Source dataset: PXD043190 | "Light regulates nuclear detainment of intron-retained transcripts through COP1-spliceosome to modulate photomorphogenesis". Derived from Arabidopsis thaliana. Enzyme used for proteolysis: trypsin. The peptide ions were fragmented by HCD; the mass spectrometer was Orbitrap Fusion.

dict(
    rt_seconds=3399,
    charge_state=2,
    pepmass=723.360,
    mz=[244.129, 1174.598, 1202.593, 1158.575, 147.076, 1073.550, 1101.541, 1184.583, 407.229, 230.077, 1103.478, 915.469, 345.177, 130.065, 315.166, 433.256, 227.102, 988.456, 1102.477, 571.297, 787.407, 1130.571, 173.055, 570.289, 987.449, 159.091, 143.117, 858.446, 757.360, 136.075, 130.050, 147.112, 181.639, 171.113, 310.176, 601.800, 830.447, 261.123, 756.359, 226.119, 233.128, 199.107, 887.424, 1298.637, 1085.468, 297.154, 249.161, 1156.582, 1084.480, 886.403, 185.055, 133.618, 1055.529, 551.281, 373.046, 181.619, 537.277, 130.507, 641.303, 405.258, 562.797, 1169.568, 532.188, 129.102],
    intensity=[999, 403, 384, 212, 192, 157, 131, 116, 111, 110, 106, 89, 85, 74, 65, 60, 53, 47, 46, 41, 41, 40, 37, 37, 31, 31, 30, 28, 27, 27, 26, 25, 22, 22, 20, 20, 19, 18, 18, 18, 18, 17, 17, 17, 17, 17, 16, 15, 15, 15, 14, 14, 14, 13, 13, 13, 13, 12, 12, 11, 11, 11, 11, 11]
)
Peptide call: YLRPQEAGWTPQ
Confidence: confident
Other contenders: none found
Modified residues: none
Elemental formula: C66H96N18O19
Cleavages seen: 8 of 11
Neutral mass: 1444.705 Da
Specificity: one end was not made by the enzyme
Residues whose order the peaks leave open: Y1-L2, P4-E6
Peak identities:
130.050  y1-NH3
136.075  immonium Y
147.076  y1
159.091  immonium W
171.113  internal-TP-CO
199.107  internal-TP
226.119  y2-H2O
227.102  y2-NH3
244.129  y2
249.161  a2
345.177  y3
405.258  a3
433.256  b3
551.281  b9++
601.800  b10++
641.303  y6-H2O
787.407  b6
830.447  a7
858.446  b7
915.469  b8
1073.550  a9
1101.541  b9
1169.568  y10
1174.598  a10
1184.583  b10-H2O
1202.593  b10